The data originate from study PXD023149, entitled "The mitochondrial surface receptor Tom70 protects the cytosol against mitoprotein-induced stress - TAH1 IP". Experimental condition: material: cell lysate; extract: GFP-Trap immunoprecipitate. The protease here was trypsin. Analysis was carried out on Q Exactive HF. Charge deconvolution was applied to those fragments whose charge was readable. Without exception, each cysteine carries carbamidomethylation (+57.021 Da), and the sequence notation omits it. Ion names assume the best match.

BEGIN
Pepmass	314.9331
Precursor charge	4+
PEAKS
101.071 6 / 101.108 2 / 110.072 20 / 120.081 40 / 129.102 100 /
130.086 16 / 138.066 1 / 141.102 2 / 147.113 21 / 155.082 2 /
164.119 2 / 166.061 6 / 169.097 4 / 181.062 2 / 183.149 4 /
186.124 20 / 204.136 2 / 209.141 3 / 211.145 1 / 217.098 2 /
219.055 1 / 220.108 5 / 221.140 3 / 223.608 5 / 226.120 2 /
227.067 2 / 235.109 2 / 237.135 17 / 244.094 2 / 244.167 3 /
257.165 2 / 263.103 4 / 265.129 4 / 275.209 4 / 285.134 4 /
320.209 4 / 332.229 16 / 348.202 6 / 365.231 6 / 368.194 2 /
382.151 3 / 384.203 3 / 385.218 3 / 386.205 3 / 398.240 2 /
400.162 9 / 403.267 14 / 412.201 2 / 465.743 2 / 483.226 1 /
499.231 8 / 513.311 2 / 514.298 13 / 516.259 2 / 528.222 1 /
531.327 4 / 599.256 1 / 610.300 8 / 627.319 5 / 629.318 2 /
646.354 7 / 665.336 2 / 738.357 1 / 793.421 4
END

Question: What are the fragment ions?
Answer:
m/z 147.113: y1 +K
m/z 275.209: y2 +K
m/z 332.229: y3 +G
m/z 403.267: y4 +A
m/z 531.327: y5 +Q
m/z 646.354: y6 +D
m/z 793.421: y7 +F
m/z 465.743: y8++ +H
m/z 129.102: y1-H2O
m/z 130.086: y1-NH3
m/z 514.298: y5-NH3
m/z 211.145: b2-NH3
m/z 365.231: internal-KVH
m/z 384.203: internal-VHF
m/z 385.218: internal-QAGK
m/z 400.162: internal-HFD
m/z 499.231: internal-VHFD
m/z 528.222: internal-HFDQ
m/z 101.071: Imm-Q
m/z 101.108: Imm-K
m/z 110.072: Imm-H
m/z 120.081: Imm-F

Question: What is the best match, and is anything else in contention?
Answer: VKVHFDQAGKK (high, 99%)

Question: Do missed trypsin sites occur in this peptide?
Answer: Uncut after K2 and K10; total 2.

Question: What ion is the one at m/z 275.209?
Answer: The signal at m/z 275.209 is annotated y2: the last 2 residues (KK), charge 1+.